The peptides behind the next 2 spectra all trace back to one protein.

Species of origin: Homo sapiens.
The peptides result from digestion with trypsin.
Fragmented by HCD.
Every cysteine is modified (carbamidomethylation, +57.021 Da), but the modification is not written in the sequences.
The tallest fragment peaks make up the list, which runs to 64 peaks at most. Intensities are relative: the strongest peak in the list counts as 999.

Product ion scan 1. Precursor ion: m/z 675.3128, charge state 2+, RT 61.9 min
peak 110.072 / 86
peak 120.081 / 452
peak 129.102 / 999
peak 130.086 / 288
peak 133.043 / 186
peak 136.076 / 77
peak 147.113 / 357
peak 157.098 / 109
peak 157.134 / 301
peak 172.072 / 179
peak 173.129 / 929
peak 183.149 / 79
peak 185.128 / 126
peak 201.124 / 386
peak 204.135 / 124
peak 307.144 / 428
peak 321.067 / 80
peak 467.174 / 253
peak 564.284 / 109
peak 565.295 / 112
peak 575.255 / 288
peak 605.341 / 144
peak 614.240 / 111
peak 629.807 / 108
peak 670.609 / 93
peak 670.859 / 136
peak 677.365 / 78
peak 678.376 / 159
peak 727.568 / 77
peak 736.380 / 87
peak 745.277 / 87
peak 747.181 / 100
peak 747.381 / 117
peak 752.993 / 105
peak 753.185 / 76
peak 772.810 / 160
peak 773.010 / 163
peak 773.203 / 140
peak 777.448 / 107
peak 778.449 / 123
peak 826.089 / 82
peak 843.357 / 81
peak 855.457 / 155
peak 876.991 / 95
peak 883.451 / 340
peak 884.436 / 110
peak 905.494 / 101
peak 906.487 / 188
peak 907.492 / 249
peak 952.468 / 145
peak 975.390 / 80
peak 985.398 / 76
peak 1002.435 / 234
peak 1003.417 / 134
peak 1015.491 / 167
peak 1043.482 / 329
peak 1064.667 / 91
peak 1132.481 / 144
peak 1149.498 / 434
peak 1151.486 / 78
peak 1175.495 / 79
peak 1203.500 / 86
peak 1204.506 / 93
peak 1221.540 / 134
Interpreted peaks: Imm-F (120.081) | y1-H2O+ (129.102) | y1-NH3+ (130.086) | Imm-C(cam) (133.043) | y1+ (147.113) | a2+ (173.129) | b2+ (201.124) | y2+ (307.144) | CC internal (321.067) | y3+ (467.174) | y8++ (575.255) | b5+ (605.341) | y4+ (614.240) | b6+ (736.380) | y5+ (745.277) | a7+ (855.457) | b7+ (883.451) | y7-NH3+ (985.398) | y7+ (1002.435) | a8+ (1015.491) | b8+ (1043.482) | y8-NH3+ (1132.481) | y8+ (1149.498)
Interpretation: SLFTRMFCCK (confidence 0.99)

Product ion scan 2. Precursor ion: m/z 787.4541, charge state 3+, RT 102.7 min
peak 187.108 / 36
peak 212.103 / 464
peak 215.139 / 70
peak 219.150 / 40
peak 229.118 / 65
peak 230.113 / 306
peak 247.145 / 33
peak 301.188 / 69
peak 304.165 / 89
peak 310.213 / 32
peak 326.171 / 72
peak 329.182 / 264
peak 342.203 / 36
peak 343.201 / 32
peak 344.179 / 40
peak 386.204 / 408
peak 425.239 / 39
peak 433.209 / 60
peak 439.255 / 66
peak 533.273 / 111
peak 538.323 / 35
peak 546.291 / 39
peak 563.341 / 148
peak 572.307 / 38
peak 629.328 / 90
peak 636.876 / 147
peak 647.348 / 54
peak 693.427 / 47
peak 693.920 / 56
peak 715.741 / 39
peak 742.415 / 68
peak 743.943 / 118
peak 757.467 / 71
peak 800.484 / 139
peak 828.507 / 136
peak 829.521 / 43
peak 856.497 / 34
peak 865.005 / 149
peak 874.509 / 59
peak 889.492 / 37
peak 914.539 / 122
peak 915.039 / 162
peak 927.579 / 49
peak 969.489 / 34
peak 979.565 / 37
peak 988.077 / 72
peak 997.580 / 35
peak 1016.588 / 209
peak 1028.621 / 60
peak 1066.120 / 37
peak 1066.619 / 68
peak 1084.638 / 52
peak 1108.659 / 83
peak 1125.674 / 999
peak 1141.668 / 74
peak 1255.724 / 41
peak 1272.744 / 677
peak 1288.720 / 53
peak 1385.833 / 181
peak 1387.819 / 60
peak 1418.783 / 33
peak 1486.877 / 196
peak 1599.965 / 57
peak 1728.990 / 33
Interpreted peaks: b2-H2O+ (212.103) | LT internal (215.139) | FV-CO internal (219.150) | VE internal (229.118) | b2+ (230.113) | FV internal (247.145) | a3+ (301.188) | VGF internal (304.165) | b3+ (329.182) | VEL internal (342.203) | b4+ (386.204) | GFVE internal (433.209) | b5+ (533.273) | y10++ (563.341) | y11++ (636.876) | y13++ (743.943) | y6+ (757.467) | y14++ (800.484) | y7+ (828.507) | y15-NH3++ (856.497) | y15++ (865.005) | y16++ (914.539) | y16++ M+1 (915.039) | y8+ (927.579) | y17-NH3++ (979.565) | y17++ (988.077) | y18++ (1016.588) | y9+ (1028.621) | y19++ (1066.120) | y19++ M+1 (1066.619) | y10-NH3+ (1108.659) | y10+ (1125.674) | y11-NH3+ (1255.724) | y11+ (1272.744) | y12+ (1385.833) | y13+ (1486.877) | y14+ (1599.965) | y15+ (1728.990)
Interpretation: [+43.0058]-SVVGFVELTIFPTVANLNRIK (confidence 0.99)

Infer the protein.
Transcription initiation factor TFIID subunit 2 (TAF2, Q6P1X5).

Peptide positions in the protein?
SVVGFVELTIFPTVANLNRIK (44-64), SLFTRMFCCK (721-730).

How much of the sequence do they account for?
Residues covered: 31; residues in the protein: 1199; coverage: 3%.